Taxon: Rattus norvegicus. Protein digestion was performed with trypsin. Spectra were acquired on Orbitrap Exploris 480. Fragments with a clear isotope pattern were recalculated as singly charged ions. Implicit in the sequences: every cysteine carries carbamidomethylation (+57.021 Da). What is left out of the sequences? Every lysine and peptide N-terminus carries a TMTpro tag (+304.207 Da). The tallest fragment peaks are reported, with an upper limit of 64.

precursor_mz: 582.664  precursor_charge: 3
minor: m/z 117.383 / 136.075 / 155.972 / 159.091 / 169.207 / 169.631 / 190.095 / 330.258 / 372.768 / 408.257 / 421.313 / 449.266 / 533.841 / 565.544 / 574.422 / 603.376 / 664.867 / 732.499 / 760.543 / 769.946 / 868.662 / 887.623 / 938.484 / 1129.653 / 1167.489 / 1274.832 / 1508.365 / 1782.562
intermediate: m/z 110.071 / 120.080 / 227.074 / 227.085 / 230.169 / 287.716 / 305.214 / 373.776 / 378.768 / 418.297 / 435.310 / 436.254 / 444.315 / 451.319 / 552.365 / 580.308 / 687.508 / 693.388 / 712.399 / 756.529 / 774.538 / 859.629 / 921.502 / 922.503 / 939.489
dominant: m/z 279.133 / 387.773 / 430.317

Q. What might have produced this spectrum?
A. GSMILDICTK - 0.99

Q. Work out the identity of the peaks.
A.
y1 +K	451.319
y2 +T	552.365
y3 +C	712.399
b2 +GS	449.266
b3 +M	580.308
b4 +I	693.388
b6 +LD	921.502
y5-H2O	922.503
whole tag	305.214

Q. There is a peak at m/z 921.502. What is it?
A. What appears at m/z 921.502 is b6, namely the first 6 residues (GSMILD), charge 1+.

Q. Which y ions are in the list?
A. y1, y2 and y3.

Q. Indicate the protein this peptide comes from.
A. Complement C3 (C3, Q2UVX4, Bos taurus), residues 1381 to 1390.

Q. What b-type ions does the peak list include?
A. b2, b3, b4 and b6.